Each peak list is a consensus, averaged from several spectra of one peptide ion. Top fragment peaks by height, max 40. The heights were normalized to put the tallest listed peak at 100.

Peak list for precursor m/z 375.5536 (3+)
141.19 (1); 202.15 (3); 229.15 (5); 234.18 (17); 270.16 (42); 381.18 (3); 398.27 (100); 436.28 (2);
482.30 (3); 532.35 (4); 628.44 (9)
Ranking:
1. IHFVPGDIVK [60%]
Peak annotations: y6+ (628.44) | b3+ (398.27) | y2-NH3+ (229.15) | b2-NH3+ (234.18) | b3-NH3+ (381.18)

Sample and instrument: Taxon: Zea mays. Precursors were fragmented using HCD. The fragment scans are low resolution (about ±0.5 m/z).